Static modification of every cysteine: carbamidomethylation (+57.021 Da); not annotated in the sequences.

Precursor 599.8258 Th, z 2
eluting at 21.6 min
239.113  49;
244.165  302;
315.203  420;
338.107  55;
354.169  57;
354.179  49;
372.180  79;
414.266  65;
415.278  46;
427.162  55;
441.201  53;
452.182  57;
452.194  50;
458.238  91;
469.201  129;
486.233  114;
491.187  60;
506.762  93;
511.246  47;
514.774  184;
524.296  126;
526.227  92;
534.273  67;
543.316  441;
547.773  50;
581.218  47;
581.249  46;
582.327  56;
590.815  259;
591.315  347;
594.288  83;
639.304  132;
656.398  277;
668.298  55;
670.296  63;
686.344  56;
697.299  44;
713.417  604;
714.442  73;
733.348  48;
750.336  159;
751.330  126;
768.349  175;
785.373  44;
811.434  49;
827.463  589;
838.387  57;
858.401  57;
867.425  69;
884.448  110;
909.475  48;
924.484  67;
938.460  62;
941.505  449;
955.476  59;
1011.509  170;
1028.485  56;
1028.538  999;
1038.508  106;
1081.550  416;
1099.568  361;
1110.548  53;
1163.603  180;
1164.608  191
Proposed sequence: VASNNGIEVAPK
Probability correct: 99%
Bonds covered: 10 of 11
Taxon: Flavobacterium johnsoniae
Marked peaks:
244.17 → y2
315.20 → y3
414.27 → y4
543.32 → y5
656.40 → y6
713.42 → y7
827.46 → y8
941.51 → y9
1028.54 → y10
514.77 → y10++
1099.57 → y11
486.23 → b5
785.37 → b8
884.45 → b9
955.48 → b10
924.48 → y9-NH3
1011.51 → y10-NH3
1081.55 → y11-H2O
354.18 → b4-H2O
469.20 → b5-NH3
526.23 → b6-NH3
639.30 → b7-NH3
768.35 → b8-NH3
867.43 → b9-NH3
938.46 → b10-NH3
458.24 → a5
590.82 → precursor-H2O++
591.32 → precursor-NH3++

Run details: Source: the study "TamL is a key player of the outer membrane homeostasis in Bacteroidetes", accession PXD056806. Material from Flavobacterium johnsoniae was analysed. Sample conditions: medium: CYE medium. Digestion enzyme: trypsin. Instrument | timsTOF Pro.